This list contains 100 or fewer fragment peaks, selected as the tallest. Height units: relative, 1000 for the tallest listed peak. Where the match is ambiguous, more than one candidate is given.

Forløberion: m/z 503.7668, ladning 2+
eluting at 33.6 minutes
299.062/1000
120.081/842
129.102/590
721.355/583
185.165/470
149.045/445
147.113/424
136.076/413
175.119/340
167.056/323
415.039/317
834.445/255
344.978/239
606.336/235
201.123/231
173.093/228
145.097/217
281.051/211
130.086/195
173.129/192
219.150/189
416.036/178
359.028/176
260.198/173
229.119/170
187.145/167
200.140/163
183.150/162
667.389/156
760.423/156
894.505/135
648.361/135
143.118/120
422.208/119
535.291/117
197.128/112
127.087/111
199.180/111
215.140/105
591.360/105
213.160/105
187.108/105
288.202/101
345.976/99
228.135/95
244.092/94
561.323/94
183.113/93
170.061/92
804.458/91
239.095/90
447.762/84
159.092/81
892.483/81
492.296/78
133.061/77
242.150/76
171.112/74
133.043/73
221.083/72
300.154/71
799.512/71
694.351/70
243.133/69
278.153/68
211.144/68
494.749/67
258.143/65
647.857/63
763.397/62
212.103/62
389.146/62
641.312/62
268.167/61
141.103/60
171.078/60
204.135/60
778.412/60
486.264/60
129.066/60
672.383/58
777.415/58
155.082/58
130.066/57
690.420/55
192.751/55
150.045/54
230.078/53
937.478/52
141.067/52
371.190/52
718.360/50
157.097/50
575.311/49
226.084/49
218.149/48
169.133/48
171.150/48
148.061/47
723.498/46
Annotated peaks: 129.102 y1-18, 721.355 y7, 147.113 y1, 834.445 y8, 606.336 y6, 173.093 b2, 145.097 a2, 130.086 y1-17, 422.208 y4, 535.291 y5, 278.153 y2, 268.167 b3-18, 155.082 b2-18
Ranking: {"ATIDALGSMK": 0.99}
Modified residues: none
Error: +2.5 ppm
Intensity explained: 21%
Bond coverage: 7 of 9
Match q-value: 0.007
Order not fixed by the main ion series: A1-T2, G7-S8

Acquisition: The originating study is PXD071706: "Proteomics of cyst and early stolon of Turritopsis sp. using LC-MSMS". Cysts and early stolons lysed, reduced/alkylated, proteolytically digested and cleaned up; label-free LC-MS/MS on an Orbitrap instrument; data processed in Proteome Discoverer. The sample: organism: Turritopsis sp; material: cyst; treatment: mechanical injury. Proteins were digested with trypsin. The mass spectrometer used was LTQ Orbitrap, with HCD as the fragmentation method.